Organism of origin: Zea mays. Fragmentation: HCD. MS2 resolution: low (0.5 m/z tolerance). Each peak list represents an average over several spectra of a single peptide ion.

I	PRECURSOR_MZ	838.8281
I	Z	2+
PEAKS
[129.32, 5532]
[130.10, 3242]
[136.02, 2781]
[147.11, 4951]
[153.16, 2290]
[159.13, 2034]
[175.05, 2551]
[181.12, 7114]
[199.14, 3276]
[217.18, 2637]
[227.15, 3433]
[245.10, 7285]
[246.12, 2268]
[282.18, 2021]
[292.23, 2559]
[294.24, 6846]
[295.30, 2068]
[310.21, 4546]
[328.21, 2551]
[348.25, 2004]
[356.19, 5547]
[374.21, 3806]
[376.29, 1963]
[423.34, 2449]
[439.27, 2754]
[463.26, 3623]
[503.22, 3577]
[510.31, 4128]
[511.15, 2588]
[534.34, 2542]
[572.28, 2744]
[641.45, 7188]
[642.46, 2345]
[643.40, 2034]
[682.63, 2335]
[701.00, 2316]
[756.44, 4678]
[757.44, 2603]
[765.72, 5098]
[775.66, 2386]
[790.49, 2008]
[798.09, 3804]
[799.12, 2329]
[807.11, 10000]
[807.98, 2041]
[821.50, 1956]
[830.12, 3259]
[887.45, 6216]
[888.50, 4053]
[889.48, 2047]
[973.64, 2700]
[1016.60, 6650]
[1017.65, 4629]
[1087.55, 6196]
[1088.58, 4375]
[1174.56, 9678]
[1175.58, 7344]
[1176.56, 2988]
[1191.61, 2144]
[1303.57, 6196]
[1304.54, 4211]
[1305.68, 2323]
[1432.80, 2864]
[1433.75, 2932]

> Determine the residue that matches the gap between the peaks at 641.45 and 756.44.
Taking the difference yields 114.99, in agreement with aspartate (D), residue mass 115.03.

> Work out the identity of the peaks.
m/z 1174.56: y10
m/z 1175.58: y10 M+1
m/z 245.10: b2
m/z 641.45: y5
m/z 294.24: y2
m/z 1016.60: y8
m/z 887.45: y7
m/z 1087.55: y9
m/z 1303.57: y11
m/z 356.19: b3-H2O
m/z 765.72: y13²⁺
m/z 147.11: y1
m/z 756.44: y6
m/z 1017.65: y8 M+1
m/z 1088.58: y9 M+1
m/z 1304.54: y11 M+1
m/z 510.31: y4
m/z 888.50: y7 M+1
m/z 374.21: b3
m/z 503.22: b4
m/z 227.15: b2-H2O
m/z 830.12: precursor-H2O²⁺
m/z 1433.75: y12 M+1
m/z 1432.80: y12
m/z 572.28: b5-H2O
m/z 217.18: a2
m/z 757.44: y6 M+1
m/z 423.34: y3
m/z 642.46: y5 M+1
m/z 790.49: b7

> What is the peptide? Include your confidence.
  M[Oxidation]PEESAEMDMSEFK (99%)

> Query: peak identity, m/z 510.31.
m/z 510.31 is y4: the last 4 residues (SEFK), charge 1+.

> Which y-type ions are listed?
y1, y2, y3, y4, y5, y6, y7, y8, y9, y10, y11, y12 and y13.

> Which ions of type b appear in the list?
b2, b3, b4 and b7.